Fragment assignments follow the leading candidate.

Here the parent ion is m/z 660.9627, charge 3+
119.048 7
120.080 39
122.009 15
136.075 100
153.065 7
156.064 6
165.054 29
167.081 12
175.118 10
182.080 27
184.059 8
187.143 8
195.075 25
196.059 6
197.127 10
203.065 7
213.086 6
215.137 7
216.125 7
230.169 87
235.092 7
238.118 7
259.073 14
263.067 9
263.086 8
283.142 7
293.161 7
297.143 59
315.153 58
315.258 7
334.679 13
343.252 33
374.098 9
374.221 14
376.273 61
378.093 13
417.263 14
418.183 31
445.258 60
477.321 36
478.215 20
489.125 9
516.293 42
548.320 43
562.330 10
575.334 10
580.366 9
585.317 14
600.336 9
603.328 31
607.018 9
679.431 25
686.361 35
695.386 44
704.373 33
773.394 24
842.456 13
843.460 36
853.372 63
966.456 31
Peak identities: 136.08 = imm. Y, 182.08 = y1, 230.17 = tag ion, 374.22 = b2, 378.09 = int M[Oxidation]DD, 417.26 = a3, 445.26 = b3, 516.29 = b4, 575.33 = a5, 585.32 = b5-H2O, 603.33 = b5, 686.36 = b6-H2O, 704.37 = b6, 853.37 = b7, 966.46 = b8
ID: [TMT6plex]-GSAASTC[Methylthio]ILTIEM[Oxidation]DDY
Posterior probability: 0.99
Modified residues: a TMT 6/10/11-plex tag on the N-terminus, methylthio (MMTS) blocking on C7 and oxidation on M13
Monoisotopic mass: 1979.8729 Da
Cleavages seen: 8 of 15
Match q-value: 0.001
Neutral mass: 1979.866 Da
Stretches of unproven order: G1-S2, L9-D15

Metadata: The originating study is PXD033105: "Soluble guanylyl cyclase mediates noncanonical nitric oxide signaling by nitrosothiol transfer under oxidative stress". Species listed for the study: Mus musculus and Rattus norvegicus. The proteins had been digested by trypsin. Source instrument: Q Exactive HF.